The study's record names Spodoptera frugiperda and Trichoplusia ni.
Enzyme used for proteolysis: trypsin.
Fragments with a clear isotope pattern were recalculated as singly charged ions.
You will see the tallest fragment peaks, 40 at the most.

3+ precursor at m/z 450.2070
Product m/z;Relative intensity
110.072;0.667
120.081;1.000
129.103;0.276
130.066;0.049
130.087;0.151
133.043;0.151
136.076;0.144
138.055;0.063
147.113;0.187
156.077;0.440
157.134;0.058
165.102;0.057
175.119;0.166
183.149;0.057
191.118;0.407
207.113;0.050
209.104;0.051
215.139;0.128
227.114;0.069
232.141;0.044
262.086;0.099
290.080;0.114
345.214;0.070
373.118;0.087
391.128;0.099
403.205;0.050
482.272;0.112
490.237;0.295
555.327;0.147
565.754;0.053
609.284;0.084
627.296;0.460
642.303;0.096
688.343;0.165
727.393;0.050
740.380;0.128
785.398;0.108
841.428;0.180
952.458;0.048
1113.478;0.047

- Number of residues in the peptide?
  Length: 11 residues.

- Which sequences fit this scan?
  * AFC[+57.0215]ETLHSNNR: secure

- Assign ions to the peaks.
  immonium H 110.072, immonium F 120.081, immonium C(cam) 133.043, y1 175.119, a2 191.118, int. TL 215.139, int. C[+57.0215]E-CO 262.086, int. C[+57.0215]E 290.080, int. C[+57.0215]ET-H2O 373.118, int. C[+57.0215]ET 391.128, y3 403.205, y4 490.237, y9++ 565.754, y5-H2O 609.284, y5 627.296, y6 740.380, y7 841.428, y8-H2O 952.458, y9-NH3 1113.478

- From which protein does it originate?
  Carnitine O-palmitoyltransferase 2, mitochondrial (LOC118265397, A0A9R0EHN1, Spodoptera frugiperda), residues 511 to 521; the same sequence is also encoded elsewhere (other genes: 1).

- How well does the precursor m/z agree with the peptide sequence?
  Referenced to the computed m/z of 450.2069, the error is +0.1 ppm.

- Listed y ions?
  y1, y3, y4, y5, y6, y7 and y9.